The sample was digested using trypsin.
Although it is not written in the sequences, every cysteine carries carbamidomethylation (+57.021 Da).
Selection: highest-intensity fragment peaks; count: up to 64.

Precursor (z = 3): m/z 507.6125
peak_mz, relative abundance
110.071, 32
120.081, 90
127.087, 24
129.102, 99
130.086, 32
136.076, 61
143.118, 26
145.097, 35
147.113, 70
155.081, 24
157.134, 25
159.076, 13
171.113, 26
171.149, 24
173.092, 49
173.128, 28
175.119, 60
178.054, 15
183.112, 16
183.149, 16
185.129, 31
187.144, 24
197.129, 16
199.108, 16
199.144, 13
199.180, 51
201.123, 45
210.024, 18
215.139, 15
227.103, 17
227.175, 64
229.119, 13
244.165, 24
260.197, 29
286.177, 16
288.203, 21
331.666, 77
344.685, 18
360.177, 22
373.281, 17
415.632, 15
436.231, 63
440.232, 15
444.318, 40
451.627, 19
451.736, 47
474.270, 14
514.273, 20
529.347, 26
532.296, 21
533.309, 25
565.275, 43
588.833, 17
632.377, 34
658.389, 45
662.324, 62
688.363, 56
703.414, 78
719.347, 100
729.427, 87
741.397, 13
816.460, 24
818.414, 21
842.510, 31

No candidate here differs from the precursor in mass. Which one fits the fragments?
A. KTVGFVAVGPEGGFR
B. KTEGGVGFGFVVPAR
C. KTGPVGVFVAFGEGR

The answer is A. Count the b and y ions that match: 11 for A, 1 for B and 2 for C.

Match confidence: 99%
Fragment assignments:
120.081	immonium F
175.119	y1
331.666	y6^2
360.177	y7^2
436.231	y4
533.309	b5
565.275	y5
632.377	b6
662.324	y6
703.414	b7
719.347	y7
818.414	y8